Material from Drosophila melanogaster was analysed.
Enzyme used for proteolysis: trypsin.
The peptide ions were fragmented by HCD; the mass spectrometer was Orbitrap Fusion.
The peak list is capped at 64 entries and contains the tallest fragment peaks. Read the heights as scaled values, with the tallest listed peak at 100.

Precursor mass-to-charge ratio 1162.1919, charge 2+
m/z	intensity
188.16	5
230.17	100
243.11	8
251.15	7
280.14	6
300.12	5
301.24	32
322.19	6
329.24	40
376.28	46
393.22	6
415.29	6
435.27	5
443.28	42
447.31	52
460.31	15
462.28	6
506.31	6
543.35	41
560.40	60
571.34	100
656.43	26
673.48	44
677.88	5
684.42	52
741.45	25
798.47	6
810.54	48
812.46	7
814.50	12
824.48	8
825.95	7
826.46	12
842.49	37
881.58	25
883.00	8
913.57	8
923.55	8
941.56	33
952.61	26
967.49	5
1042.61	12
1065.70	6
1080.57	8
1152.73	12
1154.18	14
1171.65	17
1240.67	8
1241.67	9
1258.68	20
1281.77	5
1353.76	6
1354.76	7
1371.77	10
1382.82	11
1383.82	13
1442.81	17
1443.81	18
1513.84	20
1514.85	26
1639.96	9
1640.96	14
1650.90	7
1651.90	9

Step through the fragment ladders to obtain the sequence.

The precursor sits at m/z 1162.1919 with charge 2+, so the neutral mass is 2322.369 Da.

y-ion series, C-terminus onward, starting at 19.018 (water plus a proton):
y1 376.28: +357.26 = K(+229.16)
y2 447.31: +71.03 = A
y3 560.40: +113.09 = L/I
y4 673.48: +113.08 = L/I
y5 810.54: +137.06 = H
y6 881.58: +71.04 = A
y7 952.61: +71.03 = A
y8 1065.70: +113.09 = L/I
y9 1152.73: +87.03 = S
y10 1281.77: +129.04 = E
y11 1382.82: +101.05 = T
y? 1639.96: +257.14 = tentatively R + T, order unknown
MH+ exceeds the last y ion by 683.42, corresponding to residues not identified by this step

b series from the N-terminal end, starting value H+ (1.007):
b1 329.24: +328.23 = V with the terminal +229.16
b2 443.28: +114.04 = N
b3 571.34: +128.06 = Q
b4 684.42: +113.08 = L/I
b5 741.45: +57.03 = G
b6 842.49: +101.04 = T
b7 941.56: +99.07 = V
b8 1042.61: +101.05 = T
b9 1171.65: +129.04 = E
b10 1258.68: +87.03 = S
b11 1371.77: +113.09 = L/I
b12 1442.81: +71.04 = A
b13 1513.84: +71.03 = A
b14 1650.90: +137.06 = H

Record: peptide (tmt)-VNQIGTVTESIAAHLLAK(tmt), matched; mass 2322.368 Da, calculated. The masses do not tell L from I, so that choice is not read from the ladders.

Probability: 0.99
Ion assignments:
376.28 → y(1) +K(tmt)
447.31 → y(2) +A
560.40 → y(3) +L
673.48 → y(4) +L
810.54 → y(5) +H
881.58 → y(6) +A
952.61 → y(7) +A
1065.70 → y(8) +I
1152.73 → y(9) +S
1281.77 → y(10) +E
1382.82 → y(11) +T
1639.96 → y(14) +GTV
329.24 → b(1) +(tmt)-V
443.28 → b(2) +N
571.34 → b(3) +Q
684.42 → b(4) +I
741.45 → b(5) +G
842.49 → b(6) +T
941.56 → b(7) +V
1042.61 → b(8) +T
1171.65 → b(9) +E
1258.68 → b(10) +S
1371.77 → b(11) +I
1442.81 → b(12) +A
1513.84 → b(13) +A
1650.90 → b(14) +H
825.95 → b(14)++
824.48 → b(6)-H2O
923.55 → b(7)-H2O
1240.67 → b(10)-H2O
1353.76 → b(11)-H2O
301.24 → a(1)
415.29 → a(2)
543.35 → a(3)
656.43 → a(4)
814.50 → a(6)
913.57 → a(7)
243.11 → internal NQ
251.15 → internal HL
280.14 → internal AAH
322.19 → internal AHL
393.22 → internal IAAH
435.27 → internal AHLL
230.17 → intact tag
826.46 → b(14)++ isotope
1241.67 → b(10)-H2O isotope
1354.76 → b(11)-H2O isotope
1383.82 → y(11) isotope
1443.81 → b(12) isotope
1514.85 → b(13) isotope
1640.96 → y(14) isotope
1651.90 → b(14) isotope